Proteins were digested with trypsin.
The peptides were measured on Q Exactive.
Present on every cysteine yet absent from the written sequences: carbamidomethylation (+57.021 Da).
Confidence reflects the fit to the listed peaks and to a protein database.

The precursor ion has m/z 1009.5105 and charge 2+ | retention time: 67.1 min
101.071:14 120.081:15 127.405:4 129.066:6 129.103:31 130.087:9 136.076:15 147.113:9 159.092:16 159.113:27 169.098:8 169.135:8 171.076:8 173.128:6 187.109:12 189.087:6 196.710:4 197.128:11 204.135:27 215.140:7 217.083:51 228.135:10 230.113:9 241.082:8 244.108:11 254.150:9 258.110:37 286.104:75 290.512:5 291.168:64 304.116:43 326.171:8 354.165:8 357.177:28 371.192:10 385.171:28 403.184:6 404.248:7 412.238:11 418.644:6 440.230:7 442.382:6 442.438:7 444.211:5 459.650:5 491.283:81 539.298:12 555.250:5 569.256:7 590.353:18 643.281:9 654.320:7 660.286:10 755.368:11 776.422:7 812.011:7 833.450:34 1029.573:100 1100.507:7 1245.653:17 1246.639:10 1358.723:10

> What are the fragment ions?
imm. Q 101.071
y1-H2O 129.103
y1-NH3 130.087
y1 147.113
imm. W 159.092
internal PV-CO 169.135
y2-NH3 187.109
a2 189.087
internal PV 197.128
y2 204.135
internal IT 215.140
b2 217.083
internal VQ 228.135
internal QE-CO 230.113
internal GW 244.108
internal PVG 254.150
internal QE 258.110
b3-H2O 286.104
y3 291.168
b3 304.116
internal VQE 357.177
internal QEI 371.192
b4-H2O 385.171
b4 403.184
y4 404.248
internal PVGW 440.230
internal SVQE 444.211
y5 491.283
internal PVGWV 539.298
y6 590.353
b6 660.286
b7-H2O 755.368
y7 776.422
y8 833.450
y10 1029.573
y12 1245.653
y13 1358.723

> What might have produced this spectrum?
TDSVQEITDPVGWVSISGK
Estimated confidence: 0.99

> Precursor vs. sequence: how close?
The m/z calculates to 1009.5075, so the error is +3.0 ppm.

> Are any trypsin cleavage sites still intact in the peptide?
None.

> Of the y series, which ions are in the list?
y1, y2, y3, y4, y5, y6, y7, y8, y10, y12 and y13.